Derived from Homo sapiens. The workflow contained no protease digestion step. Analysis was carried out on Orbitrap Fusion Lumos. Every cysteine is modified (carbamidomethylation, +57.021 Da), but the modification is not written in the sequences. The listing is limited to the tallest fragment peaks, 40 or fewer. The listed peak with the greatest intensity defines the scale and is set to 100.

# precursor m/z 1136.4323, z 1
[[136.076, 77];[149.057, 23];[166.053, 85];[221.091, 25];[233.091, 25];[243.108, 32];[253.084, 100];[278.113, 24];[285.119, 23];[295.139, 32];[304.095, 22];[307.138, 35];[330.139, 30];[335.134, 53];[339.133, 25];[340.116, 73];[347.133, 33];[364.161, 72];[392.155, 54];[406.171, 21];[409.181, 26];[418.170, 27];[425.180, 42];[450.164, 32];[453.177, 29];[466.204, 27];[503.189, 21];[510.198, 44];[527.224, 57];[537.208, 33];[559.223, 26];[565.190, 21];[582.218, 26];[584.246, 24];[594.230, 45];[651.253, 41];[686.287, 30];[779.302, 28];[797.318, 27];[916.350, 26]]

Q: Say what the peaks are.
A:
166.053	y1
253.084	y2
340.116	y3
582.218	y6
916.350	y10
221.091	b2
278.113	b3
335.134	b4
392.155	b5
797.318	b9
450.164	y4-H2O
565.190	y6-NH3
537.208	b6-H2O
594.230	b7-H2O
651.253	b8-H2O
779.302	b9-H2O
307.138	a4
364.161	a5
243.108	internal GGQ
330.139	internal GGQS
406.171	internal YGGQ
136.076	immonium Y

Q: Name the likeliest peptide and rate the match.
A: GYGGGYGGQSSM(ox) 99%

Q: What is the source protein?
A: Heterogeneous nuclear ribonucleoprotein H (HNRNPH1, P31943), residues 419 to 430 (not unique: other genes encoding it, 1).

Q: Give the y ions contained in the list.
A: y1, y2, y3, y6 and y10.

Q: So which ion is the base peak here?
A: The peak at m/z 253.084 belongs to y2, i.e. the last 2 residues (SM), charge 1+.